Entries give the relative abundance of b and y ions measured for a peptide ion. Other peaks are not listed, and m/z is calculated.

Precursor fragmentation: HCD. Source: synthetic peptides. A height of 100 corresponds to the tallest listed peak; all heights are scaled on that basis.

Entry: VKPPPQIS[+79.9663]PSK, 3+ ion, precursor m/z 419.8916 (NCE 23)
- 147.113;34 = y1
- 228.171;100 = b2
- 234.145;8 = y2
- 260.168;13 = b5²⁺
- 324.197;41 = b6²⁺
- 380.739;18 = b7²⁺
- 498.196;31 = y4
- 515.752;45 = y9²⁺
- 579.800;24 = y10²⁺
- 611.280;46 = y5
- 647.388;50 = b6
- 739.339;25 = y6

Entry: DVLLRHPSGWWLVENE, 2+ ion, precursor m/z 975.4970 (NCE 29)
- 148.060;5 = y1
- 215.103;7 = b2
- 262.103;21 = y2
- 328.187;9 = b3
- 391.146;11 = y3
- 441.271;1 = b4
- 488.272;2 = b9²⁺
- 490.214;7 = y4
- 581.312;30 = b10²⁺
- 597.372;24 = b5
- 603.298;5 = y5
- 674.352;86 = b11²⁺
- 730.893;100 = b12²⁺
- 734.431;39 = b6
- 780.428;59 = b13²⁺
- 789.378;7 = y6
- 811.907;2 = y13²⁺
- 831.484;5 = b7
- 844.949;41 = b14²⁺
- 868.449;4 = y14²⁺
- 901.970;16 = b15²⁺
- 917.984;2 = y15²⁺
- 918.516;6 = b8
- 1161.616;18 = b10
- 1216.563;6 = y10
- 1347.696;9 = b11
- 1353.622;2 = y11
- 1460.780;5 = b12

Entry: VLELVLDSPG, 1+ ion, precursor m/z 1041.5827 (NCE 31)
- 173.092;16 = y2
- 213.160;44 = b2
- 260.124;7 = y3
- 342.202;91 = b3
- 455.286;100 = b4
- 554.355;44 = b5
- 667.439;9 = b6
- 782.466;4 = b7
- 869.498;3 = b8

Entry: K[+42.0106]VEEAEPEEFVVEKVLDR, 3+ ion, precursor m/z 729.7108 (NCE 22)
- 175.119;3 = y1
- 270.181;31 = b2
- 315.700;1 = y5²⁺
- 399.224;8 = b3
- 429.756;1 = y7²⁺
- 502.298;2 = y4
- 528.266;5 = b4
- 552.824;1 = y9²⁺
- 599.304;4 = b5
- 615.780;1 = b10²⁺
- 630.393;2 = y5
- 665.314;1 = b11²⁺
- 728.346;6 = b6
- 759.436;2 = y6
- 794.914;13 = y13²⁺
- 830.433;21 = y14²⁺
- 858.504;3 = y7
- 894.954;21 = y15²⁺
- 957.573;1 = y8
- 959.476;100 = y16²⁺
- 1007.007;3 = b17²⁺
- 1009.010;8 = y17²⁺
- 1083.484;1 = b9
- 1104.641;1 = y9
- 1459.779;1 = y12

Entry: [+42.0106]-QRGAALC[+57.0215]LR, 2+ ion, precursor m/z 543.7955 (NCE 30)
- 175.119;86 = y1
- 288.203;18 = y2
- 320.182;12 = b6²⁺
- 327.178;47 = b2
- 384.199;5 = b3
- 400.198;7 = b7²⁺
- 448.234;25 = y3
- 455.236;9 = b4
- 458.761;22 = y8²⁺
- 526.273;43 = b5
- 561.318;29 = y4
- 632.355;37 = y5
- 639.357;67 = b6
- 703.392;20 = y6
- 760.413;100 = y7
- 799.388;51 = b7
- 912.472;33 = b8

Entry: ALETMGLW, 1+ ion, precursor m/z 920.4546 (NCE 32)
- 185.128;100 = b2
- 205.097;82 = y1
- 314.171;52 = b3
- 318.181;51 = y2
- 375.203;64 = y3
- 415.219;74 = b4
- 506.243;23 = y4
- 603.281;66 = b6

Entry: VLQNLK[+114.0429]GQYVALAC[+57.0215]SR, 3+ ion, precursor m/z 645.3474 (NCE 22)
- 213.160;12 = b2
- 341.218;11 = b3
- 422.182;16 = y3
- 493.219;45 = y4
- 568.345;18 = b5
- 579.817;20 = b9²⁺
- 606.303;49 = y5
- 629.351;23 = b10²⁺
- 664.870;13 = b11²⁺
- 677.340;100 = y6
- 683.848;15 = y11²⁺
- 756.930;8 = b13²⁺
- 776.408;27 = y7
- 797.412;23 = y13²⁺
- 810.483;12 = b6
- 861.441;35 = y14²⁺
- 917.983;11 = y15²⁺
- 939.472;13 = y8
- 1158.627;11 = b9

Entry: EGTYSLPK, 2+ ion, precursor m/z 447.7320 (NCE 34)
- 147.113;13 = y1
- 187.071;2 = b2
- 244.166;100 = y2
- 304.176;1 = y5²⁺
- 357.250;11 = y3
- 444.282;28 = y4
- 607.345;12 = y5
- 708.393;3 = y6
- 765.414;2 = y7